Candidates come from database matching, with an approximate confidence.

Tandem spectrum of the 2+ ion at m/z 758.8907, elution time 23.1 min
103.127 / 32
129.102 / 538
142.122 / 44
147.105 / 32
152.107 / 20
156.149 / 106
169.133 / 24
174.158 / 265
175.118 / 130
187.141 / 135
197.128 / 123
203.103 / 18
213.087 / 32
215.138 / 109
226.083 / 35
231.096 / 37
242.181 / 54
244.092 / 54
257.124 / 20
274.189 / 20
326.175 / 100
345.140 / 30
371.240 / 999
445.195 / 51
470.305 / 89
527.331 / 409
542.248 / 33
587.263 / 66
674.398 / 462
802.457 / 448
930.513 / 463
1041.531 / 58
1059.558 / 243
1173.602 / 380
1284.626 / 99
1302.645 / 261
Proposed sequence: LTENEQQFGVPVR - 0.99
Share of listed intensity explained: 77%
Bond coverage: 11 of 12
Measured neutral mass: 1515.767 Da
Stretches of unproven order: L1-T2
Peaks accounted for: y1 175.118, b2-H2O 197.128, int(TE-CO) 203.103, int(TE-H2O) 213.087, b2 215.138, int(EN-H2O) 226.083, int(TE) 231.096, int(EN) 244.092, int(QQ) 257.124, y2 274.189, b3-H2O 326.175, int(TEN) 345.140, y3 371.240, y4 470.305, y5 527.331, b5 587.263, y6 674.398, y7 802.457, y8 930.513, y9 1059.558, y10 1173.602, y11-H2O 1284.626, y11 1302.645

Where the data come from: Proteins were cut into peptides with trypsin.